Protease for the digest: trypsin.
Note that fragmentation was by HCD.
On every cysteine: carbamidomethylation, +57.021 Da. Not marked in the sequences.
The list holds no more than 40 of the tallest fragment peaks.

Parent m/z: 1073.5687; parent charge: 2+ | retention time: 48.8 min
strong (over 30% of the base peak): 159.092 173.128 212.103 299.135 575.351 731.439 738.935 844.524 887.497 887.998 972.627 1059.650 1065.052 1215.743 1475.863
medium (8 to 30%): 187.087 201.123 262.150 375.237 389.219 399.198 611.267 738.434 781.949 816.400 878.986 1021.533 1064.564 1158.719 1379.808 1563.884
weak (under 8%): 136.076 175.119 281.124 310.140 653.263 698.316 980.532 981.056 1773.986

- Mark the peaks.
  175.12 y1 +R, 262.15 y2 +S, 375.24 y3 +L, 575.35 y5 +TV, 731.44 y7 +GV, 844.52 y8 +L, 972.63 y9 +K, 1059.65 y10 +S, 1158.72 y11 +V, 1215.74 y12 +G, 1475.86 y14 +PY, 738.43 y14²⁺, 781.95 y15²⁺ +S, 1773.99 y17 +PN, 887.50 y17²⁺, 980.53 y18²⁺ +W, 878.99 y17-NH3²⁺, 653.26 b6-H2O, 1064.56 parent-H2O²⁺, 1065.05 parent-NH3²⁺, 173.13 int(VT-CO), 201.12 int(VT), 212.10 int(PN), 281.12 int(PNS-H2O), 299.14 int(PNS), 136.08 Y immonium, 159.09 W immonium, 738.94 y14²⁺ M+1, 888.00 y17²⁺ M+1

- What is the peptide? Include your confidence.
  EGWPNSPYGVSKLGVTVLSR (99%)

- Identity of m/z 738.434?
  The identity of the m/z 738.434 peak is y14²⁺: the last 14 residues (PYGVSKLGVTVLSR), charge 2+.